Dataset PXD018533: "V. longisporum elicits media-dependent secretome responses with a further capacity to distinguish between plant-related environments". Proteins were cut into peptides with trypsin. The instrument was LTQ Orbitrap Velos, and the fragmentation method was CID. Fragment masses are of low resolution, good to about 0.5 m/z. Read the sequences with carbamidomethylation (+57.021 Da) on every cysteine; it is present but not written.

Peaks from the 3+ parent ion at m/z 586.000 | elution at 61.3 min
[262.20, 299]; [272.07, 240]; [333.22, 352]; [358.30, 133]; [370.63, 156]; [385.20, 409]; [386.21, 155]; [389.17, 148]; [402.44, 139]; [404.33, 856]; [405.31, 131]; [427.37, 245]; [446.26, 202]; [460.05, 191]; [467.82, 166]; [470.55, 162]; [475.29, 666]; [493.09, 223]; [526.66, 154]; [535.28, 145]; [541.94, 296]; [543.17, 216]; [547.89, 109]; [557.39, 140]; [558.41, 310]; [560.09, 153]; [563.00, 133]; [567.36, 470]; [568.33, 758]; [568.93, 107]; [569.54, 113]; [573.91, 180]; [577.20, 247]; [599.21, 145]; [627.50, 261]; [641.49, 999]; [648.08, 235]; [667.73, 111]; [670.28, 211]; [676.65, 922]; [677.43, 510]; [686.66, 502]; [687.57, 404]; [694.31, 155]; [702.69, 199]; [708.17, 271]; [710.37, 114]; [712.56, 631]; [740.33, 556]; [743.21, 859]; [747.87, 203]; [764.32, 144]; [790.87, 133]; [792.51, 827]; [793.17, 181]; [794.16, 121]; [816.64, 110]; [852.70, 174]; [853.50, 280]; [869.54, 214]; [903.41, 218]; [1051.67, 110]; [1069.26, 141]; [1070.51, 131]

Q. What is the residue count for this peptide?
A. Its length is 19 residues.

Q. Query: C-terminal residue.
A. Lysine, written K.

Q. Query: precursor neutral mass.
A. 1754.978 Da [(m/z − 1.00728) × 3].

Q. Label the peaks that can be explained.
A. 641.49 (b(14)^2) | 743.21 (y(16)^2) | 404.33 (y(4)) | 792.51 (y(17)^2) | 475.29 (y(5)) | 712.56 (b(16)^2) | 740.33 (b(9)) | 686.66 (y(15)^2) | 385.20 (b(4)) | 333.22 (y(3)) | 262.20 (y(2)) | 853.50 (b(10)) | 627.50 (b(8)) | 427.37 (b(10)^2) | 272.07 (b(3)) | 903.41 (y(9)) | 535.28 (b(12)^2) | 405.31 (y(4) iso1) | 816.64 (y(8))

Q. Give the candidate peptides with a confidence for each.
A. TAVIGGGAIISEVIAAADK 99%

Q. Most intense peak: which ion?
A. m/z 641.49: b(14)^2, the first 14 residues (TAVIGGGAIISEVI), charge 2+.